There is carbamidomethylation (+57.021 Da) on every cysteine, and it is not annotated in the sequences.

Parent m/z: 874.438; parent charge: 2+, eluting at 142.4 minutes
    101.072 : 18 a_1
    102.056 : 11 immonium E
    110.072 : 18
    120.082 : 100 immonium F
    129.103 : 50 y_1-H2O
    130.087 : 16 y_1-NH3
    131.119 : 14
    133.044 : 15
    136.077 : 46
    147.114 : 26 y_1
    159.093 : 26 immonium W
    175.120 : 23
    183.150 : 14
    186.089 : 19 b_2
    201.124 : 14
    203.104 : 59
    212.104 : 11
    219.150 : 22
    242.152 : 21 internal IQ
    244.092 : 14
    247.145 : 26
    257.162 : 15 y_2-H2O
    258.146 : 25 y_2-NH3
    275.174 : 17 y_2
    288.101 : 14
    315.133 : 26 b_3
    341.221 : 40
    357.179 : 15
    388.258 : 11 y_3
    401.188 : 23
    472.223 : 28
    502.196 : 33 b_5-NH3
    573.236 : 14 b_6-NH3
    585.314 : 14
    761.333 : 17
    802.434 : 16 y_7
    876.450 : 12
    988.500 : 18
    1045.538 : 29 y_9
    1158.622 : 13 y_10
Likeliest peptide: QGEFGALGWADDLIQK
Confidence: high, 99%
Other contenders: none
Bonds covered: 8 of 15
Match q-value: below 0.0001
Source protein: Uncharacterized protein (CAALFM_C203450WA, A0A1D8PGU5)
Taxon: Candida albicans
Precursor neutral mass: 1746.861 Da
Residues whose order the peaks leave open: Q1-G2, F4-A6, G8-W9, A10-L13

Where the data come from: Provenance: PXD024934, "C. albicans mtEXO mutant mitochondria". The material is from Candida albicans. Conditions of this sample: material: isolated mitochondria; extract: FASP trypsin digest. Protein digestion was performed with trypsin. Instrument: LTQ Orbitrap Elite; fragmentation: HCD.